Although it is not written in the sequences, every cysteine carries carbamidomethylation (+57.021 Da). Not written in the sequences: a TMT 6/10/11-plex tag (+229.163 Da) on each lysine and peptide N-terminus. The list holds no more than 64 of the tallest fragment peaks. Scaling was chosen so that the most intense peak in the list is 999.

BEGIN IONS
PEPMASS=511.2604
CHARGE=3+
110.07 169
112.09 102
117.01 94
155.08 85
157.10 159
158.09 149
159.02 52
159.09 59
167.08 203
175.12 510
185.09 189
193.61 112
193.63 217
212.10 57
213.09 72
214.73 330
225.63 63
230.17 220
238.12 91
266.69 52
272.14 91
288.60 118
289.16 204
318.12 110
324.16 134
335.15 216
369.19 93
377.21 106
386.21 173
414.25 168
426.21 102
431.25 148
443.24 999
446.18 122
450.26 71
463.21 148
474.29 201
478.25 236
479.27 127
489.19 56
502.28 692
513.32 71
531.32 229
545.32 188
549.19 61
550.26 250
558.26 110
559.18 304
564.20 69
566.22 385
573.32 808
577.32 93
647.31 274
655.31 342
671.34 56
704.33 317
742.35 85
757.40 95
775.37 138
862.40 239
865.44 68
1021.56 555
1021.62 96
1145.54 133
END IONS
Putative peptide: SGGAAPSAGPSSSNR
ID confidence: very strong, 99%
Elemental formula: C58[13C]4H103N20[15N]O24; Theoretical neutral mass: 1530.7589 Da; Matched intensity: 39%; Bond coverage: 10 of 14; Protein: Grainyhead-like protein 3 homolog (GRHL3, Q8TE85); Protein positions: 471-485; Organism: Homo sapiens; Observed mass: 1530.759 Da; Order taken from the database: S1-G3
Labelled peaks: [(573.32, "b5"), (502.28, "b4"), (175.12, "y1"), (704.33, "y7"), (647.31, "y6"), (550.26, "y5"), (862.40, "y9"), (230.17, "tag ion"), (289.16, "y2"), (474.29, "a4"), (545.32, "a5"), (158.09, "y1-NH3"), (431.25, "b3"), (775.37, "y8"), (324.16, "y6(2+)"), (112.09, "imm(R-NH3)"), (757.40, "b7"), (272.14, "y2-NH3")]

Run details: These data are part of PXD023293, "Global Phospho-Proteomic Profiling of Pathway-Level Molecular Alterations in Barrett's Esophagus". Species: Homo sapiens. Conditions of this sample: material: esophageal biopsy; multiplexed: Barrett's esophagus, paired adjacent normal and non-Barrett's control biopsies. Peptides were produced with trypsin as the protease. Mass spectrometer: Q Exactive HF-X. Fragments with a clear isotope pattern were recalculated as singly charged ions.